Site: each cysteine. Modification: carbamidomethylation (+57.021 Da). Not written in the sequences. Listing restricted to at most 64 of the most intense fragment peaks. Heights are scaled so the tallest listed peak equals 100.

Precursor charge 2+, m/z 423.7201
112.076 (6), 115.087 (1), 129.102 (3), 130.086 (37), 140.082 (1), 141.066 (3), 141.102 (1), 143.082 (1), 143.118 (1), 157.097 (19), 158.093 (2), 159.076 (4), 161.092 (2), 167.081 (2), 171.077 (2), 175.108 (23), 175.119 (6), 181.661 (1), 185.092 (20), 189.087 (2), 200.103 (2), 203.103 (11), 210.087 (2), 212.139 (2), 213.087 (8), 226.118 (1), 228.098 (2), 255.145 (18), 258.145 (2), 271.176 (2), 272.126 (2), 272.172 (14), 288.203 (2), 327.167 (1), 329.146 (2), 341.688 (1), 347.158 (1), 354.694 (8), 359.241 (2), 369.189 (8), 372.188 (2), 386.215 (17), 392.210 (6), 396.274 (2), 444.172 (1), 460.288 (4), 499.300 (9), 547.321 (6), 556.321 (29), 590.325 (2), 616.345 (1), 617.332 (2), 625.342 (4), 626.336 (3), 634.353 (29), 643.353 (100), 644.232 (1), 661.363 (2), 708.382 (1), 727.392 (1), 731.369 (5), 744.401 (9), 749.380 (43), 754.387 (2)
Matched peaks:
y1-NH3	158.09
y1	175.12
a2	185.09
b2	213.09
y2-NH3	271.18
a3	272.13
y2	288.20
int. SSTA	347.16
y3	359.24
y4	460.29
y5	547.32
y6-H2O	616.35
y6-NH3	617.33
y6	634.35
y7-H2O	731.37
y7	749.38
Possible peptides:
  PDSSTALR, probability 99%
Mods: none | Elemental formula: C34H59N11O14 | Precursor mass error: +1.6 ppm | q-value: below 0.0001 | Precursor neutral mass: 845.426 Da

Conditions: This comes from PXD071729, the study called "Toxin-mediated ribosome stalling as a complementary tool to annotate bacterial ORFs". Taxonomy: Mycobacterium tuberculosis H37Rv. Digestion protease: trypsin. What were the spectra measured on? Orbitrap Eclipse.